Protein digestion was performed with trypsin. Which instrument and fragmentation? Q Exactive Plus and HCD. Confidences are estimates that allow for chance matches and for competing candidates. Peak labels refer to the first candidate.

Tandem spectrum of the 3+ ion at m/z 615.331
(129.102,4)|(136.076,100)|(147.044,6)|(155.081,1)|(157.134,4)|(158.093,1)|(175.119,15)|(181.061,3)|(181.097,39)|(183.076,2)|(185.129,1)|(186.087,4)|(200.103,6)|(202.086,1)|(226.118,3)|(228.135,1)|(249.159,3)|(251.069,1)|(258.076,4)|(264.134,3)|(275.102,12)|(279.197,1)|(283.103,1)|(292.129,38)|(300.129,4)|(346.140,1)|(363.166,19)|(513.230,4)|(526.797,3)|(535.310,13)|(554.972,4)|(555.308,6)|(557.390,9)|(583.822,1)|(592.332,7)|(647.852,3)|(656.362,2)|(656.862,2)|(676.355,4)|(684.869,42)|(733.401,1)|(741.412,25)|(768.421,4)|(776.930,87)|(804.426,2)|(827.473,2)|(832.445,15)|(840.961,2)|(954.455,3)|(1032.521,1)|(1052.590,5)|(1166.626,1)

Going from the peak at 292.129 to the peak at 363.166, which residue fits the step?
A difference of 71.037 is observed; it matches alanine (A), residue mass 71.037.

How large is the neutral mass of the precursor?
1842.971 Da, obtained as 3 × (m/z − 1.00728).

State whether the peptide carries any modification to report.
No, none.

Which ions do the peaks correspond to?
Imm-Y at 136.076; int. AI-CO at 157.134; y1-NH3 at 158.093; y1 at 175.119; int. AI at 185.129; int. GQ at 186.087; int. QA at 200.103; int. PQ at 226.118; a2 at 264.134; b2-NH3 at 275.102; y4²⁺ at 279.197; b2 at 292.129; int. GQN at 300.129; b3-NH3 at 346.140; b3 at 363.166; int. PQATD at 513.230; y9-NH3²⁺ at 526.797; y9²⁺ at 535.310; y4 at 557.390; y10-NH3²⁺ at 583.822; y10²⁺ at 592.332; y11-NH3²⁺ at 647.852; y11²⁺ at 656.362; y11²⁺ isotope at 656.862; y12-NH3²⁺ at 676.355; y12²⁺ at 684.869; y13²⁺ at 741.412; y14-NH3²⁺ at 768.421; y14²⁺ at 776.930; y7-NH3 at 827.473; y15-NH3²⁺ at 832.445; y15²⁺ at 840.961; y9-NH3 at 1052.590; y10-NH3 at 1166.626

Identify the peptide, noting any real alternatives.
YQAIGQNPQATDLIRR (prob. 99%)

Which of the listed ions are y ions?
y1, y4, y9, y10, y11, y12, y13, y14 and y15.

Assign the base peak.
Assignment for m/z 136.076: Imm-Y, i.e. the immonium ion of tyrosine.